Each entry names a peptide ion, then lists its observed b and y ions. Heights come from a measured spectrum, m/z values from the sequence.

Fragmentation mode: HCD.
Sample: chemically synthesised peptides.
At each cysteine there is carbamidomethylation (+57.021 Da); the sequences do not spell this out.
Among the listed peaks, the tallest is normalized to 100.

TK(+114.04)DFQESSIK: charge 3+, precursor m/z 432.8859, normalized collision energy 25
147.113 [20] "y1"
217.634 [5] "y4²⁺"
260.197 [10] "y2"
303.648 [7] "b4²⁺"
344.193 [16] "b2"
347.229 [19] "y3"
367.677 [9] "b5²⁺"
434.261 [64] "y4"
459.220 [27] "b3"
563.304 [100] "y5"
598.301 [4] "y9²⁺"
606.288 [29] "b4"
691.362 [21] "y6"
734.347 [18] "b5"
953.457 [5] "y8"

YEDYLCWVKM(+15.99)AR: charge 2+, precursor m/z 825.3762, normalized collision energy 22
175.119 [12] "y1"
246.156 [12] "y2"
293.113 [18] "b2"
393.191 [29] "y3"
408.140 [24] "b3"
483.736 [6] "y7²⁺"
521.286 [35] "y4"
540.278 [12] "y8²⁺"
571.203 [18] "b4"
620.355 [29] "y5"
621.810 [100] "y9²⁺"
679.323 [88] "y10²⁺"
684.288 [18] "b5"
743.844 [18] "y11²⁺"
806.434 [47] "y6"
844.318 [12] "b6"
966.465 [65] "y7"
1079.549 [24] "y8"
1129.466 [18] "b8"
1242.612 [6] "y9"
1357.639 [12] "y10"

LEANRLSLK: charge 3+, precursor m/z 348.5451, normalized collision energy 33
147.113 [100] "y1"
243.134 [12] "b2"
260.197 [22] "y2"
292.661 [2] "b5²⁺"
347.229 [15] "y3"
365.732 [5] "y6²⁺"
401.251 [37] "y7²⁺"
460.313 [7] "y4"
465.772 [24] "y8²⁺"
584.315 [13] "b5"
616.414 [7] "y5"
697.399 [2] "b6"
730.457 [26] "y6"
784.431 [29] "b7"
801.494 [19] "y7"

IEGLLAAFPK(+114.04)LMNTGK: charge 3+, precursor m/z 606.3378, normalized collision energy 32
147.113 [10] "y1"
204.134 [6] "y2"
243.134 [28] "b2"
300.155 [24] "b3"
305.182 [6] "y3"
413.239 [8] "b4"
419.225 [7] "y4"
501.774 [93] "y8²⁺"
526.324 [2] "b5"
550.265 [15] "y5"
575.308 [23] "y9²⁺"
597.361 [11] "b6"
610.826 [2] "y10²⁺"
646.345 [5] "y11²⁺"
663.349 [16] "y6"
668.398 [5] "b7"
702.887 [3] "y12²⁺"
759.429 [2] "y13²⁺"
787.940 [3] "y14²⁺"
852.461 [5] "y15²⁺"
905.487 [11] "y7"
1002.540 [100] "y8"
1149.609 [25] "y9"
1220.646 [21] "y10"
1291.683 [14] "y11"
1404.767 [3] "y12"

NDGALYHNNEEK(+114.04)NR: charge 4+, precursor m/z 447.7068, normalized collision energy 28
175.119 [15] "y1"
230.077 [31] "b2"
266.154 [8] "y3²⁺"
287.099 [5] "b3"
289.162 [57] "y2"
358.136 [7] "b4"
385.515 [7] "y8³⁺"
439.869 [100] "y9³⁺"
452.218 [11] "y6²⁺"
477.564 [62] "y10³⁺"
501.243 [27] "y11³⁺"
509.239 [16] "y7²⁺"
520.250 [17] "y12³⁺"
531.300 [82] "y3"
577.768 [82] "y8²⁺"
659.300 [98] "y9²⁺"
660.342 [52] "y4"
715.842 [73] "y10²⁺"
751.361 [17] "y11²⁺"
771.342 [15] "b7"
789.385 [13] "y5"
885.385 [5] "b8"
903.428 [9] "y6"
1017.471 [17] "y7"

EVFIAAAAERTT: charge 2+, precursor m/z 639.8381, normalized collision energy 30
120.066 [5] "y1"
221.113 [3] "y2"
229.118 [42] "b2"
376.187 [39] "b3"
377.214 [5] "y3"
489.271 [6] "b4"
506.257 [11] "y4"
560.308 [4] "b5"
577.294 [24] "y5"
580.309 [2] "b11²⁺"
631.345 [8] "b6"
648.331 [39] "y6"
702.382 [1] "b7"
719.368 [61] "y7"
773.419 [2] "b8"
790.405 [100] "y8"
903.489 [26] "y9"
1050.558 [22] "y10"
1058.563 [2] "b10"
1159.611 [1] "b11"

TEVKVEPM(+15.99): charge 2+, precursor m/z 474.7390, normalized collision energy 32
166.053 [31] "y1"
231.098 [59] "b2"
263.106 [100] "y2"
330.166 [9] "b3"
392.149 [3] "y3"
392.216 [2] "b7²⁺"
458.261 [2] "b4"
491.217 [2] "y4"
557.329 [10] "b5"
619.312 [19] "y5"
686.372 [18] "b6"
718.380 [41] "y6"
783.425 [2] "b7"
847.423 [4] "y7"

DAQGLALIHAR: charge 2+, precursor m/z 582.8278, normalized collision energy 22
187.071 [11] "b2"
246.156 [11] "y2"
315.130 [22] "b3"
372.151 [33] "b4"
383.215 [44] "y3"
485.235 [33] "b5"
489.796 [56] "y9²⁺"
496.299 [44] "y4"
525.314 [33] "y10²⁺"
556.273 [22] "b6"
609.383 [44] "y5"
669.357 [22] "b7"
680.420 [100] "y6"
793.504 [22] "y7"
850.526 [67] "y8"